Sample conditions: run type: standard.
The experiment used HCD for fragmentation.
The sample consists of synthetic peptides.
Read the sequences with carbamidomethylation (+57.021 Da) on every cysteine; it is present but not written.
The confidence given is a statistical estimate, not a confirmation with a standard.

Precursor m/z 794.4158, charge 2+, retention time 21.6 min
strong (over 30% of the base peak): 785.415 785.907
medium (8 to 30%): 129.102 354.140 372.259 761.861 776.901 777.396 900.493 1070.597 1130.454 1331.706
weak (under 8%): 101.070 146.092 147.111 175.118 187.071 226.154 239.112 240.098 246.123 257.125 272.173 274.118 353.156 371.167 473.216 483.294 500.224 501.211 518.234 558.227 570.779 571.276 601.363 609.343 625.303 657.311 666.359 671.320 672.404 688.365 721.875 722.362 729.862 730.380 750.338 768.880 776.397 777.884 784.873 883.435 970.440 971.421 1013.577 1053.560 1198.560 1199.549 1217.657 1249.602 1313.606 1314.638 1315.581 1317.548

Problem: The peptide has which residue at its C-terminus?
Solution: K, lysine.

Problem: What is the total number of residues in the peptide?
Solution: It contains 14 residues.

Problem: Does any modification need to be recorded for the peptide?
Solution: No, nothing to report.

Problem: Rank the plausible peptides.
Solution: QQNFGLNNATQPKK (confidence 0.99)

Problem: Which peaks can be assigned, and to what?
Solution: 101.07 is a1, 129.10 is y1-H2O, 147.11 is y1, 226.15 is int. PK, 239.11 is b2-H2O, 240.10 is b2-NH3, 257.13 is b2, 353.16 is b3-H2O, 354.14 is b3-NH3, 371.17 is b3, 372.26 is y3, 483.29 is y4-NH3, 500.22 is b4-H2O, 501.21 is b4-NH3, 518.23 is b4, 558.23 is b5-NH3, 601.36 is y5, 609.34 is y11^2+, 666.36 is y12^2+, 671.32 is b6-NH3, 672.40 is y6, 721.88 is y13-NH3^2+, 730.38 is y13^2+, 785.42 is precursor-H2O^2+, 785.91 is precursor-NH3^2+, 900.49 is y8, 970.44 is b9-NH3, 1013.58 is y9, 1053.56 is y10-NH3, 1070.60 is y10, 1198.56 is b11-H2O, 1199.55 is b11-NH3, 1217.66 is y11, 1313.61 is b12, 1331.71 is y12

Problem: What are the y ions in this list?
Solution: y1, y3, y5, y6, y8, y9, y10, y11, y12 and y13.

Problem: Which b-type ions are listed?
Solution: b2, b3, b4 and b12.

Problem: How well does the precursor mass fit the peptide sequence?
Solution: Theoretical m/z 794.4155; mass error +0.3 ppm.

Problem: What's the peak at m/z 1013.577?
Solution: The annotation at m/z 1013.577 is y9, which stands for the last 9 residues (LNNATQPKK), charge 1+.